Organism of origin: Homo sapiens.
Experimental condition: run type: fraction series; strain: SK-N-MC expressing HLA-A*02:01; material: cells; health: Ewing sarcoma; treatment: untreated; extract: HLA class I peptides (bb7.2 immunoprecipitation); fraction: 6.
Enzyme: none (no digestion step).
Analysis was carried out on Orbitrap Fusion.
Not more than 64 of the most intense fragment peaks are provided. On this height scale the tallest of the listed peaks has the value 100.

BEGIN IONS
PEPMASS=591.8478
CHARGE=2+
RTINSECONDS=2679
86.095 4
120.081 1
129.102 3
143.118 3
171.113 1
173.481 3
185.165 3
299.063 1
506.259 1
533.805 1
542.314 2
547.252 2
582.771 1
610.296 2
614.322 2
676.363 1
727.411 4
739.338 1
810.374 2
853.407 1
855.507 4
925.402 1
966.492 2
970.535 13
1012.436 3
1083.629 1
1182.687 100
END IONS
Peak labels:
mz,ion
614.32,y5
727.41,y6 +L
855.51,y7 +K
970.54,y8 +D
1083.63,y9 +L
542.31,y9²⁺
533.81,y9-NH3²⁺
185.17,a2
1182.69,parent
86.10,immonium L/I
Call: VLDKLRPENV
How sure: 0.99
Molecular formula: C52H91N15O16 | Bond coverage: 5 of 9 | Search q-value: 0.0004 | From protein: Insulin-degrading enzyme (IDE, P14735) | Location: 467-476 | Species: Homo sapiens | Observed mass: 1181.681 Da